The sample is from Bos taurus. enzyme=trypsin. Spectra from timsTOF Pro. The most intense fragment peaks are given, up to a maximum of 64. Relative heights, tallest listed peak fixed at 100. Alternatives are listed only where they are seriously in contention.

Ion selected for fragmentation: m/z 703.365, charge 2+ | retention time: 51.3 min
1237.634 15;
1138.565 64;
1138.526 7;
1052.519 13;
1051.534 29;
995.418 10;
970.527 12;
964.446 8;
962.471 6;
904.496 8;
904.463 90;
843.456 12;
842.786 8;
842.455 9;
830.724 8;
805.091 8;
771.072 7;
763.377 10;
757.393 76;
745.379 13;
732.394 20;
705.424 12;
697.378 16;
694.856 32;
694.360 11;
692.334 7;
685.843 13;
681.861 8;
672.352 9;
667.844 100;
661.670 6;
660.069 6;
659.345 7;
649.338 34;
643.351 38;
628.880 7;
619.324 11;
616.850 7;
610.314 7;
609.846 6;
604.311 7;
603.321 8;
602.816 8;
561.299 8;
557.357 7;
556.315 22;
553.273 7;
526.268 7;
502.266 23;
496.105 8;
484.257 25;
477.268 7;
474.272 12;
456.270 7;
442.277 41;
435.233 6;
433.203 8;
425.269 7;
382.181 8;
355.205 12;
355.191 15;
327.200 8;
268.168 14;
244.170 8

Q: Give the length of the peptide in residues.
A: 13 residues in total.

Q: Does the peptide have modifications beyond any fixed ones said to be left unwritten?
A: No reportable modification.

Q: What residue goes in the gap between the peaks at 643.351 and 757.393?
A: Gap: 114.042 | Match: asparagine (N) | Residue mass: 114.043

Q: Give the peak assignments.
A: 442.277 = y_4; 556.315 = y_5 +N; 643.351 = y_6 +S; 757.393 = y_7 +N; 904.463 = y_8 +F; 1051.534 = y_9 +F; 526.268 = y_9++; 1138.565 = y_10 +S; 1237.634 = y_11 +V; 619.324 = y_11++; 667.844 = y_12++ +P; 268.168 = b_3 +APV; 355.191 = b_4 +S; 502.266 = b_5 +F; 649.338 = b_6 +F; 763.377 = b_7 +N; 964.446 = b_9 +SN; 610.314 = y_11-H2O++; 659.345 = y_12-NH3++; 484.257 = b_5-H2O; 745.379 = b_7-H2O; 327.200 = a_4; 474.272 = a_5; 694.360 = precursor-H2O++; 694.856 = precursor-NH3++

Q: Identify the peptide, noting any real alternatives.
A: APVSFFNSNPIGR
Confidence: 99%

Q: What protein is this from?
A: ATP binding cassette subfamily C member 4 (LOC100847574, A0AAA9SMB4), residues 689 to 701.

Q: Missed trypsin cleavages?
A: None present.